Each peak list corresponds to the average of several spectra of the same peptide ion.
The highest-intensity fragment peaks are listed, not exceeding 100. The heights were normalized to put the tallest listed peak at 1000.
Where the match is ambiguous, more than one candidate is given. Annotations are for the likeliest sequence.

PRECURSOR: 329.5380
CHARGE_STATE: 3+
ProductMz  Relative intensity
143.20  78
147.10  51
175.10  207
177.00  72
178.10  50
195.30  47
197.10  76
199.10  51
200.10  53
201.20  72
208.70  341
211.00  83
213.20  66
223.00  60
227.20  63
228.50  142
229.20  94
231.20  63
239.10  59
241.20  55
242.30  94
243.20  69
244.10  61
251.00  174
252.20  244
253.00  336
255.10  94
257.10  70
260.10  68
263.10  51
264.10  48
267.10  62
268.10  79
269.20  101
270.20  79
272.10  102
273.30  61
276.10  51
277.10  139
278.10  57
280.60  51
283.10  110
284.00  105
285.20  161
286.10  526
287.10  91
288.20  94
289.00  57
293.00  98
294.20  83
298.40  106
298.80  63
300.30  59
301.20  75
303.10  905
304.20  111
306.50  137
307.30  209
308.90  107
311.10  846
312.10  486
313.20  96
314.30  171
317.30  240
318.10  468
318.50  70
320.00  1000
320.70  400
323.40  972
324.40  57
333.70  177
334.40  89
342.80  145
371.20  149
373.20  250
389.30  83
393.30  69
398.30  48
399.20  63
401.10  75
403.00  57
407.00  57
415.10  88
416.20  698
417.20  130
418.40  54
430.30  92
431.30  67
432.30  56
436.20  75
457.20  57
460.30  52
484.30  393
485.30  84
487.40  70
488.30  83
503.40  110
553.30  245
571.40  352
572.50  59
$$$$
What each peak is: 303.10: y2, 416.20: y3, 286.10: b5++ or y2-NH3, 484.30: b4, 571.40: b5, 208.70: y3++, 373.20: y6++, 252.20: y4++, 175.10: y1, 371.20: b3, 342.80: b6++, 417.20: y3 isotope, 308.90: y5++, 485.30: b4 isotope, 572.50: b5 isotope
Top hit: KLEISLQR [99%]
Modified residues: none
Elemental formula: C43H79N13O13
Residues whose order the peaks leave open: K1-L2

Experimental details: Derived from Schizosaccharomyces pombe. For these spectra the fragmentation method was CID. Low-resolution MS/MS; allow 0.5 m/z on fragment masses.